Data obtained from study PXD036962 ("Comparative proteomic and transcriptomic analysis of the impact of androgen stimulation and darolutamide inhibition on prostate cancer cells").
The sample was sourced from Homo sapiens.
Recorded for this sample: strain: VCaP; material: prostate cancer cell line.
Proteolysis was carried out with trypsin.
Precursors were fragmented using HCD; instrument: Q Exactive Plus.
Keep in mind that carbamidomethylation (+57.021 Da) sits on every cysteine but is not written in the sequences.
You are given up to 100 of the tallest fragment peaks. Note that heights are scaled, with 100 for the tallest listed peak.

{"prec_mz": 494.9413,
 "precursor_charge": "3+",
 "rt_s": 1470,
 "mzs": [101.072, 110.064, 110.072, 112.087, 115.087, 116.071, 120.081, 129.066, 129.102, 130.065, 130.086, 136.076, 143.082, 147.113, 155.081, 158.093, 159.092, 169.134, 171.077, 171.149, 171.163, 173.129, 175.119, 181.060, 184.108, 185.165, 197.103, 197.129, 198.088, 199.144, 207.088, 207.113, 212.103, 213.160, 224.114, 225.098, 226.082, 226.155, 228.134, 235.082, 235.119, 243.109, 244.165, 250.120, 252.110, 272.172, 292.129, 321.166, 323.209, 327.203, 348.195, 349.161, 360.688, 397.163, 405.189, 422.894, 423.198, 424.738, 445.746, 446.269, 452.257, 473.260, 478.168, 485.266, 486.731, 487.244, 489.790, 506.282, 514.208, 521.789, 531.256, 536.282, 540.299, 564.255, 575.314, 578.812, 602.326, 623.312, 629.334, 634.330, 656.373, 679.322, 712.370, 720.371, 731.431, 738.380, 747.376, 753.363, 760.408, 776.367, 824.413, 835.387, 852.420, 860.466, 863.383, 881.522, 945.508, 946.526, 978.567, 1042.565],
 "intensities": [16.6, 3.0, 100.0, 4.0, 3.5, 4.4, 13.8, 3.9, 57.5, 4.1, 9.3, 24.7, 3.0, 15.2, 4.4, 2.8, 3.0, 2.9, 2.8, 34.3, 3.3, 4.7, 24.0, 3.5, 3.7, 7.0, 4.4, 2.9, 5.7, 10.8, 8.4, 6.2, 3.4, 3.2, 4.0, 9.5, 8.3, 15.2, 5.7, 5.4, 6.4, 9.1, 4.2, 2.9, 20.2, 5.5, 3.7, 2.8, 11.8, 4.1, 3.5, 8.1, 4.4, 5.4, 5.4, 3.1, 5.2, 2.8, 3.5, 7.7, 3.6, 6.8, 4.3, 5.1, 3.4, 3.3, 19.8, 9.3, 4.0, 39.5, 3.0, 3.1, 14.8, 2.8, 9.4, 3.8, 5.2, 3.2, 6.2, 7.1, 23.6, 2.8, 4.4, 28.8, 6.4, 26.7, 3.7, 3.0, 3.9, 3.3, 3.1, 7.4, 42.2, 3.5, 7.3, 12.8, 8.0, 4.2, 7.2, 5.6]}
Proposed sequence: VVQNPPKPVM(ox)TTR
Confidence: 98%
Runners-up: none found
PTMs: oxidation on M10
Molecular formula: C64H111N19O19S
Theoretical neutral mass: 1481.8024 Da
Intensity explained: 29%
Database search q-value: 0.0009
Protein's organism: Homo sapiens
Precursor neutral mass: 1481.802 Da
Order not fixed by the main ion series: V9-T12
Fragment annotation:
- imm Q, 101.072
- imm R-NH3, 112.087
- y1-NH3, 158.093
- a2, 171.149
- y1, 175.119
- b2, 199.144
- b3, 327.203
- y6++, 360.688
- y7++, 424.738
- y8++, 473.260
- y9-CH4SO++, 489.790
- y9++, 521.789
- y10++, 578.812
- y5, 623.312
- y11-NH3++, 634.330
- y6-CH4SO, 656.373
- y6, 720.371
- y8-CH4SO, 881.522
- y8, 945.508
- y9-CH4SO, 978.567
- y9, 1042.565